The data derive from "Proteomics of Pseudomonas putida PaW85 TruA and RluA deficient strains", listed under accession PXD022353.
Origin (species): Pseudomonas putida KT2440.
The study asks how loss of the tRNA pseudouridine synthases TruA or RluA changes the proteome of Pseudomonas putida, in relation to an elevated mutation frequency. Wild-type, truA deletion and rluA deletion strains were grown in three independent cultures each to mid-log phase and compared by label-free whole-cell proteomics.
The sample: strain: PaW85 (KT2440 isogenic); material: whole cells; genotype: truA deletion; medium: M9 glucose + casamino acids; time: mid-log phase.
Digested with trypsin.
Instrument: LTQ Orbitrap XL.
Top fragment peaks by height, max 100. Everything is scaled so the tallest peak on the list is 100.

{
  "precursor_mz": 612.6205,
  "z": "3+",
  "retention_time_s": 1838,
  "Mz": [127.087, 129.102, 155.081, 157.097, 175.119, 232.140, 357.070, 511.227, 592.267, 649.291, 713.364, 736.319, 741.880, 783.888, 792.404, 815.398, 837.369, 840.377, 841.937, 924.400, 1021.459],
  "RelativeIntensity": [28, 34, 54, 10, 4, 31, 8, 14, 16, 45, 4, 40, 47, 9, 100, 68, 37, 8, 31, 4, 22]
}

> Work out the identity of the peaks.
175.12 (y1) | 232.14 (y2) | 592.27 (y6) | 649.29 (y7) | 736.32 (y8) | 837.37 (y9) | 924.40 (y10) | 1021.46 (y11) | 511.23 (y11^2) | 840.38 (y17^2) | 157.10 (b2) | 815.40 (b8) | 129.10 (a2)

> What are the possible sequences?
GVTGRDTQPSTSGGTSDGR, 0.99

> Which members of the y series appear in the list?
y1, y2, y6, y7, y8, y9, y10, y11 and y17.

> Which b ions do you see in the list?
b2 and b8.

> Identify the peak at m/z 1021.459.
The signal at m/z 1021.459 is annotated y11: the last 11 residues (PSTSGGTSDGR), charge 1+.